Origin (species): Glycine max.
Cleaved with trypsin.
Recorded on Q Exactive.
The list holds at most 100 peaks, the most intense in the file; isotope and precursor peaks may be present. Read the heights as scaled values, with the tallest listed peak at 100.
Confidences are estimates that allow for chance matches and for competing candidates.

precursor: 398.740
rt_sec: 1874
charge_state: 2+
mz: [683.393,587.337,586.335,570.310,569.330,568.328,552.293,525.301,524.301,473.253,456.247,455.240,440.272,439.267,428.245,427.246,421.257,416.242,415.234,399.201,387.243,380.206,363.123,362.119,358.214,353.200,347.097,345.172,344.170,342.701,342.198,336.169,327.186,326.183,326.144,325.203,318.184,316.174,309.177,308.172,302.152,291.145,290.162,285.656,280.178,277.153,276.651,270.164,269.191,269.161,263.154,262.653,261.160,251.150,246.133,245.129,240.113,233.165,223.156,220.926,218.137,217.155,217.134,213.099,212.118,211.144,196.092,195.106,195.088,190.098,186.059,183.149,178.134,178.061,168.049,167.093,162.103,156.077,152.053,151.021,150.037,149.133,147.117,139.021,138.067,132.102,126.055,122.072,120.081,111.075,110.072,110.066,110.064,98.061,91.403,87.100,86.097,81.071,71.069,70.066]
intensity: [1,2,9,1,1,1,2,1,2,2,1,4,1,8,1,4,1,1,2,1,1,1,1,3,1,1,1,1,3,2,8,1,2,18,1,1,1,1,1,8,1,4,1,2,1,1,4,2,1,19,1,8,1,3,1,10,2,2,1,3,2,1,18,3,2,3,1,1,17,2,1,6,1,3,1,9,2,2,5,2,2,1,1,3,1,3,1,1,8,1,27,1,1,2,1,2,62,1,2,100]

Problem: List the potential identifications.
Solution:
- LPFIGHL (0.99)

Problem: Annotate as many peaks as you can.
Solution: 70.066 = imm. P | 71.069 = imm. P+i | 86.097 = imm. L/I | 87.100 = imm. L/I+i | 110.072 = imm. H | 111.075 = imm. H+i | 120.081 = imm. F | 132.102 = y1 | 167.093 = internal GH-CO | 183.149 = a2 | 195.088 = internal GH | 196.092 = internal GH+i | 211.144 = b2 | 217.134 = internal PF-CO | 218.137 = internal PF-CO+i | 233.165 = internal FI-CO | 245.129 = internal PF | 246.133 = internal PF+i | 251.150 = y2-H2O | 261.160 = internal FI | 269.161 = y2 | 270.164 = y2+i | 308.172 = y3-H2O | 309.177 = y3-H2O+i | 318.184 = internal FIG | 326.183 = y3 | 327.186 = y3+i | 342.198 = y6^2 | 342.701 = y6^2+i | 358.214 = b3 | 415.234 = internal PFIG | 421.257 = y4-H2O | 439.267 = y4 | 440.272 = y4+i | 455.240 = internal FIGH | 456.247 = internal FIGH+i | 552.293 = internal PFIGH | 586.335 = y5 | 587.337 = y5+i | 683.393 = y6

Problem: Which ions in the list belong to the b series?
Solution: b2 and b3.

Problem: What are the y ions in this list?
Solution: y1, y2, y3, y4, y5 and y6.

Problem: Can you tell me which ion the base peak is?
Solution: You are looking at imm. P at m/z 70.066, which corresponds to the immonium ion of proline.

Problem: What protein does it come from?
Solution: 2-hydroxyisoflavanone synthase (IFS2, Q9SWR5), residues 42 to 48; number of other genes with the same peptide: 7.